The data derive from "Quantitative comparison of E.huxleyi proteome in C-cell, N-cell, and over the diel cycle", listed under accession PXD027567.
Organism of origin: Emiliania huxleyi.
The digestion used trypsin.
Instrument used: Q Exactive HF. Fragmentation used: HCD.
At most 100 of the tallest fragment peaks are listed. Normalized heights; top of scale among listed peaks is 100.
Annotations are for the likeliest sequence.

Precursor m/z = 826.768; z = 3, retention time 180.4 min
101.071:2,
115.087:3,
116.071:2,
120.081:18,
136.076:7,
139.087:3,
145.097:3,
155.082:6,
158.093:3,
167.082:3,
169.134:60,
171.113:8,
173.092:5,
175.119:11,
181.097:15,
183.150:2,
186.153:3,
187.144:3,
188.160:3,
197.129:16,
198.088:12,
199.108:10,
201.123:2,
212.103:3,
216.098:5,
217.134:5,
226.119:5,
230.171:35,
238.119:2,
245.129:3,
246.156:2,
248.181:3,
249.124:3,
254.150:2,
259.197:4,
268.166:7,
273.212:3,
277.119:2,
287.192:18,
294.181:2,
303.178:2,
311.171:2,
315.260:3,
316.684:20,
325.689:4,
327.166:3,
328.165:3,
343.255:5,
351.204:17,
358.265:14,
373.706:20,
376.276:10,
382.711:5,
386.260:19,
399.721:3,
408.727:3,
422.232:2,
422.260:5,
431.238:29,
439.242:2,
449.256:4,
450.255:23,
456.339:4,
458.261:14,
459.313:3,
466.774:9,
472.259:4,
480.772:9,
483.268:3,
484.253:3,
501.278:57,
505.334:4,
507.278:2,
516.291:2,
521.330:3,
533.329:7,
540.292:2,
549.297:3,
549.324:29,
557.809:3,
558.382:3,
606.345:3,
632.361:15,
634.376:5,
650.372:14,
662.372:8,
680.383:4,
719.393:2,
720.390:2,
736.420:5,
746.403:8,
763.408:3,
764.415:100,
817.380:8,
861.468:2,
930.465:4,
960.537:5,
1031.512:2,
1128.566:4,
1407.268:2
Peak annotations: 120.081 -> imm. F; 136.076 -> imm. Y; 145.097 -> internal AT-CO; 155.082 -> internal AT-H2O; 158.093 -> y1-NH3; 169.134 -> internal PV-CO; 171.113 -> internal VA; 173.092 -> internal AT; 175.119 -> y1; 181.097 -> internal PT-H2O; 197.129 -> internal PV; 198.088 -> internal TN-H2O; 199.108 -> internal PT; 201.123 -> internal VT; 212.103 -> internal NP; 216.098 -> internal TN; 217.134 -> internal FP-CO; 230.171 -> cleaved tag; 245.129 -> internal FP; 246.156 -> y2; 259.197 -> a1; 268.166 -> internal PVA; 287.192 -> b1; 303.178 -> y3; 311.171 -> internal NPV; 327.166 -> internal PTGA; 422.260 -> a2; 450.255 -> b2; 483.268 -> y5-H2O; 484.253 -> y5-NH3; 501.278 -> y5; 521.330 -> a3; 549.324 -> b3; 632.361 -> b4-H2O; 650.372 -> b4; 736.420 -> a5; 746.403 -> b5-H2O; 764.415 -> b5; 817.380 -> y8; 861.468 -> b6; 930.465 -> y9; 960.537 -> b7; 1031.512 -> y10; 1128.566 -> y11
Putative peptide: [TMT6plex]-GYVTNPVATAFPTISNDPTGAR
Confidence in the match: secure
Modifications: a TMT 6/10/11-plex tag on the N-terminus
Matched intensity: 65%
Cleavages seen: 15 of 21
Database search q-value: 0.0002
Observed mass: 2477.282 Da